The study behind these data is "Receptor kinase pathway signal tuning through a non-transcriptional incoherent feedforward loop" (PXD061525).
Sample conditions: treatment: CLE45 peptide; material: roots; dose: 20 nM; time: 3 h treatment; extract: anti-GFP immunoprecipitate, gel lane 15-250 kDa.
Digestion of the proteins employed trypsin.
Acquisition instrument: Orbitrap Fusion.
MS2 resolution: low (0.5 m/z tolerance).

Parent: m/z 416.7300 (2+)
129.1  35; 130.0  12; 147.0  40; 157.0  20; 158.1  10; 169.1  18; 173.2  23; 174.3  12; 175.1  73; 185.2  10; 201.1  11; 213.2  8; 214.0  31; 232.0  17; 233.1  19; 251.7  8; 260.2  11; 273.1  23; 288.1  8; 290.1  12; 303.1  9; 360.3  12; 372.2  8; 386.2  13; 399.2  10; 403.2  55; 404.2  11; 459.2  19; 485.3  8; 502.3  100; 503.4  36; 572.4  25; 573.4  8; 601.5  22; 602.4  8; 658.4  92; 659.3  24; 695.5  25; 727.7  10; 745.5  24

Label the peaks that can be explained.
290.1 → y2 +DR
403.2 → y3 +L
502.3 → y4 +V
251.7 → y4²⁺
601.5 → y5 +V
658.4 → y6 +G
745.5 → y7 +S
232.0 → b3 +SSG
273.1 → y2-NH3
386.2 → y3-NH3
485.3 → y4-NH3
157.0 → b2-H2O
214.0 → b3-H2O
147.0 → a2
303.1 → a4
175.1 → b2 or y1
404.2 → y3 iso1
503.4 → y4 iso1
602.4 → y5 iso1
659.3 → y6 iso1

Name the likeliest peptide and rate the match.
SSGVVLDR
Certainty: 0.99

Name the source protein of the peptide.
Pentatricopeptide repeat-containing protein At4g30825, chloroplastic (At4g30825, O65567), residues 586 to 593; it is shared, with other genes numbering 1.